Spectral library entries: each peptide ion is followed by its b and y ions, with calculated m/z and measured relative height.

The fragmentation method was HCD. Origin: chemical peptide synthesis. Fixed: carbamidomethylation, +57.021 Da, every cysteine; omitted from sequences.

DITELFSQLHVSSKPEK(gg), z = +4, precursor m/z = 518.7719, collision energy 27
229.118,30.00% (b2+)
261.156,11.00% (y1+)
330.166,9.00% (b3+)
451.909,3.00% (y11+++)
459.209,8.00% (b4+)
487.251,12.00% (y3+)
500.932,17.00% (y12+++)
513.272,7.00% (y8++)
538.626,10.00% (y13+++)
569.814,6.00% (y9++)
572.293,4.00% (b5+)
581.641,2.00% (y14+++)
615.323,11.00% (y15+++)
633.844,7.00% (y10++)
677.360,73.00% (y11++)
702.378,3.00% (y5+)
750.894,81.98% (y12++)
789.410,12.00% (y6+)
807.436,100.00% (y13++)
871.957,7.00% (y14++)
888.479,8.00% (y7+)
1025.537,6.00% (y8+)
1138.621,1.00% (y9+)

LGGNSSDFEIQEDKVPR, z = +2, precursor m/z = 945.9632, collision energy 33
171.113,12.00% (b2+)
175.119,18.99% (y1+)
228.134,8.00% (b3+)
272.172,100.00% (y2+)
342.177,10.00% (b4+)
371.240,26.00% (y3+)
429.209,7.00% (b5+)
492.777,3.00% (y8++)
499.335,75.98% (y4+)
614.362,28.00% (y5+)
630.833,7.00% (y10++)
688.346,2.00% (y11++)
731.862,6.00% (y12++)
743.405,34.01% (y6+)
775.378,7.00% (y13++)
832.400,3.00% (y14++)
860.910,5.00% (y15++)
871.463,73.00% (y7+)
889.421,10.00% (y16++)
907.379,6.00% (b9+)
984.547,70.02% (y8+)
1020.463,2.00% (b10+)
1113.590,52.98% (y9+)
1260.658,50.00% (y10+)
1375.685,32.01% (y11+)
1392.591,2.00% (b13+)
1462.717,30.00% (y12+)
1549.749,15.00% (y13+)
1619.755,3.00% (b15+)
1777.835,1.00% (y16+)

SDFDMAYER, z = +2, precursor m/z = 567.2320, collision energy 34
175.119,31.01% (y1+)
203.066,37.99% (b2+)
304.162,8.00% (y2+)
350.135,5.00% (b3+)
465.162,10.00% (b4+)
467.225,35.01% (y3+)
538.262,66.99% (y4+)
669.302,100.00% (y5+)
784.329,87.99% (y6+)
931.398,52.00% (y7+)
1046.425,5.00% (y8+)

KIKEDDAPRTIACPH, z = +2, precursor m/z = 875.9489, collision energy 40
156.077,100.00% (y1+)
242.186,12.82% (b2+)
253.130,91.05% (y2+)
370.281,2.57% (b3+)
413.160,7.69% (y3+)
484.197,6.41% (y4+)
511.764,2.57% (y9++)
569.277,2.57% (y10++)
597.281,1.28% (y5+)
614.351,2.57% (b5+)
698.329,2.57% (y6+)
729.378,5.13% (b6+)
749.888,1.28% (b13++)
755.359,7.69% (y13++)
800.415,3.85% (b7+)
854.430,1.28% (y7+)
951.483,15.39% (y8+)
1022.520,28.21% (y9+)
1137.547,10.26% (y10+)
1154.616,1.28% (b10+)
1252.574,6.41% (y11+)
1381.616,6.41% (y12+)
1509.711,2.57% (y13+)

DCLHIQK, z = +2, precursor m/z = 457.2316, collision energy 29
147.113,100.00% (y1+)
275.171,37.99% (y2+)
276.065,60.01% (b2+)
388.255,29.00% (y3+)
389.149,4.00% (b3+)
399.718,29.00% (y6++)
525.314,60.01% (y4+)
526.208,58.98% (b4+)
638.398,52.98% (y5+)
639.292,37.99% (b5+)
767.350,26.00% (b6+)

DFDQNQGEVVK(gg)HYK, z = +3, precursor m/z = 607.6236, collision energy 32
147.113,22.00% (y1+)
263.103,83.98% (b2+)
310.176,60.01% (y2+)
345.190,4.00% (y4++)
378.130,25.00% (b3+)
394.724,13.00% (y5++)
444.259,17.00% (y6++)
447.235,100.00% (y3+)
506.188,3.00% (b4+)
508.780,8.00% (y7++)
537.291,37.99% (y8++)
601.320,17.00% (y9++)
658.341,58.01% (y10++)
689.373,96.00% (y4+)
722.371,16.00% (y11++)
779.884,85.99% (y12++)
788.441,79.98% (y5+)
887.510,56.01% (y6+)
1016.552,24.00% (y7+)
1073.574,93.02% (y8+)
1201.632,13.00% (y9+)
1315.675,16.00% (y10+)

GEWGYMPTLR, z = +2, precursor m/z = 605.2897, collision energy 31
175.119,8.00% (y1+)
187.071,8.00% (b2+)
373.151,3.00% (b3+)
389.251,2.00% (y3+)
430.172,10.00% (b4+)
486.303,56.01% (y4+)
512.258,2.00% (y8++)
593.235,3.00% (b5+)
617.344,47.00% (y5+)
780.407,37.99% (y6+)
837.429,100.00% (y7+)
1023.508,22.00% (y8+)

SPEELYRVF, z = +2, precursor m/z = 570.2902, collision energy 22
166.086,24.00% (y1+)
185.092,35.01% (b2+)
265.155,18.99% (y2+)
314.135,29.00% (b3+)
349.205,3.00% (y5++)
421.256,32.01% (y3+)
438.217,38.99% (b7++)
443.177,37.01% (b4+)
478.248,11.00% (y7++)
487.751,62.99% (b8++)
526.774,100.00% (y8++)
556.261,37.99% (b5+)
584.319,81.98% (y4+)
697.403,48.00% (y5+)
719.325,9.00% (b6+)
826.446,42.99% (y6+)
875.426,20.00% (b7+)
955.488,40.99% (y7+)
974.494,18.01% (b8+)
1052.541,1.00% (y8+)